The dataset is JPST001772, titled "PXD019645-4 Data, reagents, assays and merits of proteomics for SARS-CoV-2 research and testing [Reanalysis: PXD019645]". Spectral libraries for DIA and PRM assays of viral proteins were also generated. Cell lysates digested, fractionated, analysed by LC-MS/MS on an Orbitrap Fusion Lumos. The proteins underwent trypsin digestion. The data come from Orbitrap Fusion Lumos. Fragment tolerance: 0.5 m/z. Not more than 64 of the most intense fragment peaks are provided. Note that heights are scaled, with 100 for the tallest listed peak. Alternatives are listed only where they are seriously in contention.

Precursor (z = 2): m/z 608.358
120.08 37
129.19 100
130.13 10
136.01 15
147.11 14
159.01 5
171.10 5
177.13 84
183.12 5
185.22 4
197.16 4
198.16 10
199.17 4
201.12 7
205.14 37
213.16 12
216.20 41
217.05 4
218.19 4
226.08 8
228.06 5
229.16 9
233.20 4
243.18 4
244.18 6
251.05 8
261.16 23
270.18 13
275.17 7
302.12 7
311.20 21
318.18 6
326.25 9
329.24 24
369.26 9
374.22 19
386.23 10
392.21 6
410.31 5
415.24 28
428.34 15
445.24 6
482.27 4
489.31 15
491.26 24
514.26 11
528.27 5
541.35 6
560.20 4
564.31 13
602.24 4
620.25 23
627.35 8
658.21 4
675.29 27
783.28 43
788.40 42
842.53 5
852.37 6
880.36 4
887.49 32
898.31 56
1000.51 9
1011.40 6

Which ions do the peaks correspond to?
129.19: y1-H2O | 147.11: y1 | 159.01: immonium W | 198.16: b2-H2O | 216.20: b2 | 243.18: y2-H2O | 244.18: y2-NH3 | 261.16: y2 | 311.20: b3-H2O | 329.24: b3 | 374.22: y3 | 410.31: b4-H2O | 428.34: b4 | 489.31: y4 | 541.35: b5 | 675.29: y5 | 788.40: y6 | 842.53: b7 | 887.49: y7 | 1000.51: y8

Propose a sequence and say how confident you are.
SKLVLWDINK
P(correct): 99%

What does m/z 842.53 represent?
Assignment for m/z 842.53: b7, i.e. the first 7 residues (SKLVLWD), charge 1+.

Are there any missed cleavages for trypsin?
The peptide has 1, after K2.

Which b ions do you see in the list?
b2, b3, b4, b5 and b7.

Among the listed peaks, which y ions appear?
y1, y2, y3, y4, y5, y6, y7 and y8.